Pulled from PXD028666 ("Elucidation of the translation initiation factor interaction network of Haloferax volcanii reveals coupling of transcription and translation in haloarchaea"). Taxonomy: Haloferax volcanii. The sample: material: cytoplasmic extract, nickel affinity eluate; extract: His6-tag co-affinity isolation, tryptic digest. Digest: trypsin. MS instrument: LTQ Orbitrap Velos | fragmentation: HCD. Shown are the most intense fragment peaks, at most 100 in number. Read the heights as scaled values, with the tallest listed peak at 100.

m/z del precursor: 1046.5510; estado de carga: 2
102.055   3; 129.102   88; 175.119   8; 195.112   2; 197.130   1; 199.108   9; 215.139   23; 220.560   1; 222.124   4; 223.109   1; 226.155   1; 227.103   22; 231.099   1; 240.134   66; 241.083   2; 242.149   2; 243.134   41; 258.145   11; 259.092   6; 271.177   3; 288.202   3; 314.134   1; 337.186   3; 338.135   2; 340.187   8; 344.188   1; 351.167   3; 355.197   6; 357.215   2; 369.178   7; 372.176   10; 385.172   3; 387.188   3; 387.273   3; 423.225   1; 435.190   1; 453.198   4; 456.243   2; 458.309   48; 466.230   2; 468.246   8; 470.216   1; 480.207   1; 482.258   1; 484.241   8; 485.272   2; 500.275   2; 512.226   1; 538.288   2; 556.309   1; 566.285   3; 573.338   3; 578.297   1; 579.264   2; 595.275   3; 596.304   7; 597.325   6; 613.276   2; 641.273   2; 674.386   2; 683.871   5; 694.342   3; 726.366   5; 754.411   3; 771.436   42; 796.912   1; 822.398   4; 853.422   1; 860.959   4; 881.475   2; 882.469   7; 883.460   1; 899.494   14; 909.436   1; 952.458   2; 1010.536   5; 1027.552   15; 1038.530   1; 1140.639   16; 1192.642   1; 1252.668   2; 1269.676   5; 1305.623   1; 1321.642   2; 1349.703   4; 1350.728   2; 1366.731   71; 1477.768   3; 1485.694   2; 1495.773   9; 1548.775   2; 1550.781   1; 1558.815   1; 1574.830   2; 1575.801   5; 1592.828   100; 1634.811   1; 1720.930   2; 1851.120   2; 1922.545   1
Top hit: IEEKPEPELQQPTDAVIR
Reliability: 0.99
Molecular formula: C91H150N24O32; Theoretical neutral mass: 2091.0848 Da; Share of listed intensity explained: 81%; Bond coverage: 16 of 17; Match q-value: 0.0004; Neutral mass: 2091.087 Da; Order not shown by the fragments: I1-E2
Labelled peaks:
- 102.055: immonium E
- 175.119: y1
- 199.108: int PT
- 215.139: a2
- 226.155: int KP
- 227.103: int PE
- 231.099: int EE-CO
- 240.134: int EK-H2O
- 241.083: int EE-H2O
- 242.149: int LQ
- 243.134: b2
- 258.145: int EK
- 259.092: int EE
- 271.177: y2-NH3
- 288.202: y2
- 314.134: int PTD
- 337.186: int EKP-H2O
- 340.187: int PEL
- 355.197: int EKP
- 369.178: int EEK-H2O
- 372.176: b3
- 385.172: int PTDA
- 387.188: int EEK
- 387.273: y3
- 453.198: int PEPE
- 458.309: y4
- 468.246: int PELQ
- 482.258: b4-H2O
- 484.241: int EEKP
- 500.275: b4
- 556.309: y5-NH3
- 566.285: int PEPEL
- 573.338: y5
- 596.304: int PELQQ
- 597.325: b5
- 674.386: y6
- 683.871: y12^2+
- 694.342: int PEPELQ
- 726.366: b6
- 754.411: y7-NH3
- 771.436: y7
- 796.912: y14^2+
- 853.422: b15^2+
- 860.959: y15^2+
- 881.475: y8-H2O
- 882.469: y8-NH3
- 899.494: y8
- 952.458: b8
- 1010.536: y9-NH3
- 1027.552: y9
- 1140.639: y10
- 1269.676: y11
- 1349.703: y12-NH3
- 1366.731: y12
- 1477.768: y13-H2O
- 1495.773: y13
- 1574.830: y14-H2O
- 1575.801: y14-NH3
- 1592.828: y14
- 1720.930: y15